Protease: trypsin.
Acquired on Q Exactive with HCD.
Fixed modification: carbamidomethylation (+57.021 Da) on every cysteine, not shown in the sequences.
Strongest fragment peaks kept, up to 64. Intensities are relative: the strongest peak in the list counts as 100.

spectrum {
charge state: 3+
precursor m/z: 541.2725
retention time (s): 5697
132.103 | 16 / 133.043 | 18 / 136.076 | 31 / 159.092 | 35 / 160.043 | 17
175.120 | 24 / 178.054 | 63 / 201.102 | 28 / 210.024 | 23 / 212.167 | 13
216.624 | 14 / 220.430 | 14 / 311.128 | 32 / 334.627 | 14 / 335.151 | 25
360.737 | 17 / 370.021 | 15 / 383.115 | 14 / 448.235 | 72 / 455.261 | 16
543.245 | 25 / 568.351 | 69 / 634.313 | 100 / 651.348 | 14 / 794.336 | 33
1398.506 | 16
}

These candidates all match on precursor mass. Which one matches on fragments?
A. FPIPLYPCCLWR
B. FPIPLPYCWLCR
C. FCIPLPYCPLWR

B - FPIPLPYCWLCR. Series b and y, matched ions: 5 for A, 7 for B and 1 for C.

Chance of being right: 99%
Peak annotations: imm C(cam) at 133.043, imm Y at 136.076, imm W at 159.092, y1 at 175.120, y2 at 335.151, y3 at 448.235, b4 at 455.261, b5 at 568.351, y4 at 634.313, y5 at 794.336